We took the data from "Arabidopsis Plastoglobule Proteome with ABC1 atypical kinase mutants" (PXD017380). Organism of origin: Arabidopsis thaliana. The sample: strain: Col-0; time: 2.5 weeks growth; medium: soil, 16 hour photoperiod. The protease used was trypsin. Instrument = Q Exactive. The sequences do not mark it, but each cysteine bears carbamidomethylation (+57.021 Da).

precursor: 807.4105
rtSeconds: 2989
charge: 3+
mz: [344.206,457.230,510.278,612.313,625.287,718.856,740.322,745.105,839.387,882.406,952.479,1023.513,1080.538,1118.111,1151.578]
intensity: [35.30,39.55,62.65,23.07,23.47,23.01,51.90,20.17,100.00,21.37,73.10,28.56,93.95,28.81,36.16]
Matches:
1. DLLDISPTLTEAAGAIVDDSFTR | probable, 90%
Calculated mass: 2419.2118 Da
Precursor mass error: -0.9 ppm
Backbone bonds with an ion: 8 of 22
Protein: Glycerol-3-phosphate acyltransferase 9 (GPAT9, Q8GWG0)
Position in protein: 43-65
Taxon: Arabidopsis thaliana
Order taken from the database: D1-D4, I5-A12, D19-R23
Ion assignments: 457.230: b4 | 625.287: y5 | 740.322: y6 | 839.387: y7 | 952.479: y8 | 1023.513: y9 | 1080.538: y10 | 1151.578: y11